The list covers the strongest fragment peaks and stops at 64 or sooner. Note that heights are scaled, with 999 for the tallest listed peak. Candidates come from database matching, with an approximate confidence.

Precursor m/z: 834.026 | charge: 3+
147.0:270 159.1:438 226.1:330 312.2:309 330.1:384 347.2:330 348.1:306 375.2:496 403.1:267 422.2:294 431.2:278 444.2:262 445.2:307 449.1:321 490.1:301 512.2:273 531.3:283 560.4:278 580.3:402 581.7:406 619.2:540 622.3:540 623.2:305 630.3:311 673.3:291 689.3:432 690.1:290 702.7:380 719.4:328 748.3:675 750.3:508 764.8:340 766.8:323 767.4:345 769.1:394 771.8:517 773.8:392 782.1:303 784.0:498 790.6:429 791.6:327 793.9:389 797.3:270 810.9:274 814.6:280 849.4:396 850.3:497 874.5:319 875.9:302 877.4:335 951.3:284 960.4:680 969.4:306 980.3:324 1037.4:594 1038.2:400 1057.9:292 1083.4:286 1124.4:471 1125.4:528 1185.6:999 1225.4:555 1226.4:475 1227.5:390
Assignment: WC[Carbamidomethyl]PNHIC[Carbamidomethyl]PPLTSGMTEEDAER
Est. probability: 99%
Mods: carbamidomethylation on C2 and carbamidomethylation on C7
Chemical formula: C104H158N30O36S3
Intensity explained: 33%
Backbone bonds with an ion: 13 of 20
Source protein: DegT/DnrJ/EryC1/StrS aminotransferase (Tery_4955, Q10V55)
Measured neutral mass: 2499.056 Da
Order taken from the database: W1-C2, N4-C7, A19-R21
Peak labels:
147.0 270 ?
159.1 438 imm(W)
226.1 330 ?
312.2 309 ?
330.1 384 ?
347.2 330 b2
348.1 306 ?
375.2 496 y3
403.1 267 ?
422.2 294 ?
431.2 278 ?
444.2 262 b3
445.2 307 ?
449.1 321 ?
490.1 301 y4
512.2 273 ?
531.3 283 ?
560.4 278 ?
580.3 402 ?
581.7 406 b9^2
619.2 540 y5
622.3 540 ?
623.2 305 ?
630.3 311 ?
673.3 291 ?
689.3 432 b11^2
690.1 290 ?
702.7 380 ?
719.4 328 ?
748.3 675 y6
750.3 508 ?
764.8 340 ?
766.8 323 y14^2
767.4 345 ?
769.1 394 ?
771.8 517 ?
773.8 392 ?
782.1 303 ?
784.0 498 ?
790.6 429 ?
791.6 327 ?
793.9 389 ?
797.3 270 ?
810.9 274 ?
814.6 280 ?
849.4 396 y7
850.3 497 ?
874.5 319 ?
875.9 302 ?
877.4 335 b15^2
951.3 284 b7-NH3
960.4 680 ?
969.4 306 ?
980.3 324 y8
1037.4 594 y9
1038.2 400 y9 13C
1057.9 292 ?
1083.4 286 ?
1124.4 471 y10
1125.4 528 ?
1185.6 999 ?
1225.4 555 y11
1226.4 475 y11 13C
1227.5 390 ?

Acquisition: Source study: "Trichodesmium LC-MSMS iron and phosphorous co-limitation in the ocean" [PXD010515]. Species sampled: Trichodesmium erythraeum IMS101. Digestion of the proteins employed trypsin. The instrument in this experiment was Orbitrap Fusion. Fragments were measured at unit resolution, so match them within 0.5 m/z.